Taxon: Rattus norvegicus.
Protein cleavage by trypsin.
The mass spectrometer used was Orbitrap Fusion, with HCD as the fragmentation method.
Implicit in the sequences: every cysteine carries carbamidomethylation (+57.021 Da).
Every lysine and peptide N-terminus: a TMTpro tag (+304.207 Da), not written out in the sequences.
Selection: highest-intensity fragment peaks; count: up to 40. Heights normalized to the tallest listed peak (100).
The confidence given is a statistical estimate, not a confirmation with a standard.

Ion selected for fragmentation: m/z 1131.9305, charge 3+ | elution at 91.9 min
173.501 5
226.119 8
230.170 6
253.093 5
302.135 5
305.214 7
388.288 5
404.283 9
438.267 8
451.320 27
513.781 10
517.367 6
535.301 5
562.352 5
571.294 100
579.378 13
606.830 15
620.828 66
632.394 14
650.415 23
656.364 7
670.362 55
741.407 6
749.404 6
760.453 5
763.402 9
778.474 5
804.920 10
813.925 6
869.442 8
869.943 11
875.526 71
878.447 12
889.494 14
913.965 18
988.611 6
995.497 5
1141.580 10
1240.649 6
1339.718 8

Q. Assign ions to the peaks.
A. 451.320: y1 +K, 579.378: y2 +Q, 650.415: y3 +A, 778.474: y4 +Q, 875.526: y5 +P, 438.267: y5++, 988.611: y6 +L, 404.283: b1 +V, 517.367: b2 +I, 632.394: b3 +D, 760.453: b4 +Q, 889.494: b5 +E, 513.781: b6++ +H, 1141.580: b7 +D, 571.294: b7++, 1240.649: b8 +V, 620.828: b8++, 1339.718: b9 +V, 670.362: b9++, 763.402: b10++ +W, 813.925: b11++ +T, 878.447: b12++ +E, 913.965: b13++ +A, 995.497: b14++ +Y, 562.352: y2-NH3, 804.920: b11-H2O++, 869.442: b12-H2O++, 226.119: internal PQ, 253.093: internal HD, 302.135: internal TEA, 305.214: tag ion, 869.943: b12-H2O++ isotope

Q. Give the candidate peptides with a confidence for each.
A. VIDQEHDVVWTEAYIDSTLPQAQK - confident, 99%

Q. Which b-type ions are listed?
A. b1, b2, b3, b4, b5, b6, b7, b8, b9, b10, b11, b12, b13 and b14.

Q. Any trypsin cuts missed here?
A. No site was missed.

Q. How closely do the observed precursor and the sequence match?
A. Since the calculated m/z is 1131.9323, the error works out to -1.5 ppm.

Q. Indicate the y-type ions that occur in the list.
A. y1, y2, y3, y4, y5 and y6.